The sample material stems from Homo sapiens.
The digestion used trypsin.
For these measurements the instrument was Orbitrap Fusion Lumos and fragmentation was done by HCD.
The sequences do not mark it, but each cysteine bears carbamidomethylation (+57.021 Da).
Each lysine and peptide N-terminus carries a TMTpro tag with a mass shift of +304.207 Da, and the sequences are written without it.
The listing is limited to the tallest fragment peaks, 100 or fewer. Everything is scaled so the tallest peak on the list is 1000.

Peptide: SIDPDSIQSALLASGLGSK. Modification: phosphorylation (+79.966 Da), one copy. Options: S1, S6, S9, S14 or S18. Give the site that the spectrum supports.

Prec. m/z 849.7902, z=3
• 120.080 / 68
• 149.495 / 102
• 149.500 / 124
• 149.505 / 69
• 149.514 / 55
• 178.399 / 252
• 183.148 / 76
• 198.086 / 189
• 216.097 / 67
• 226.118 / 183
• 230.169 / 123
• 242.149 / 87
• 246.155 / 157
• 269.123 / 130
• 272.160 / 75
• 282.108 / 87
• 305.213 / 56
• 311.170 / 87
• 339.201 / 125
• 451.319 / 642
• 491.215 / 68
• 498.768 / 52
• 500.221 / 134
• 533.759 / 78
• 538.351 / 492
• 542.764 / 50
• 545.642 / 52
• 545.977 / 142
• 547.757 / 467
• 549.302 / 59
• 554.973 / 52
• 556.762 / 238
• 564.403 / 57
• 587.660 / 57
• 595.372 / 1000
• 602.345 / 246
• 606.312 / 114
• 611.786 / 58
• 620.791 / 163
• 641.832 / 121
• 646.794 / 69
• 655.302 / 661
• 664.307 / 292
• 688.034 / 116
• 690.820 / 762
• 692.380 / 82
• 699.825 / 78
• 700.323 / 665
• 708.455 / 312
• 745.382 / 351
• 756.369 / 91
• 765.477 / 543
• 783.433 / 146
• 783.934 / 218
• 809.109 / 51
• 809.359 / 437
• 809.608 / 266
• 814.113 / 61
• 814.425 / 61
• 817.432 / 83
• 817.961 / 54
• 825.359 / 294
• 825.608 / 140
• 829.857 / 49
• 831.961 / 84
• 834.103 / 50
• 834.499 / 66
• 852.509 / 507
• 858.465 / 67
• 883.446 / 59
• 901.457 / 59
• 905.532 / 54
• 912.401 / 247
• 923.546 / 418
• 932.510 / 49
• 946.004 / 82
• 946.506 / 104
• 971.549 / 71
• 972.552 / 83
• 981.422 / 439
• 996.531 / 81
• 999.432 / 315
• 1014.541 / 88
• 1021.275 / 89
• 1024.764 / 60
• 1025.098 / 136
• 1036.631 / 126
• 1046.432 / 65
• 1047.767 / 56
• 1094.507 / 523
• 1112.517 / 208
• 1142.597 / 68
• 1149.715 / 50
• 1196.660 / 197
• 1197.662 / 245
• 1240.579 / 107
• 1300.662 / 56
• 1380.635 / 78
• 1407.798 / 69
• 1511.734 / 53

Checked against b(3) at 700.323 and b(5) at 912.401: S1 fits, no fit for S6. b(3) at 700.323, b(5) at 912.401 and b(6) at 999.432: consistent with S1, not with S9. The ions b(3) at 700.323, y(6) at 852.509 and y(7) at 923.546 fit S1 and not S14. The location is S1: S[+79.9663]IDPDSIQSALLASGLGSK.

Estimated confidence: 99%
What each peak is: 198.086 is internal QS-H2O, 216.097 is internal QS, 242.149 is internal IQ, 272.160 is internal SAL, 305.213 is cleaved tag, 451.319 is y(1), 538.351 is y(2), 595.372 is y(3), 602.345 is b(3)-H3PO4, 700.323 is b(3), 708.455 is y(4), 765.477 is y(5), 814.425 is b(5)-H3PO4, 834.499 is y(6)-H2O, 852.509 is y(6), 901.457 is b(6)-H3PO4, 905.532 is y(7)-H2O, 912.401 is b(5), 923.546 is y(7), 981.422 is b(6)-H2O, 999.432 is b(6), 1014.541 is b(7)-H3PO4, 1036.631 is y(8), 1094.507 is b(7)-H2O, 1112.517 is b(7), 1142.597 is b(8)-H3PO4, 1149.715 is y(9), 1240.579 is b(8), 1300.662 is b(10)-H3PO4, 1380.635 is b(10)-H2O, 1511.734 is b(11)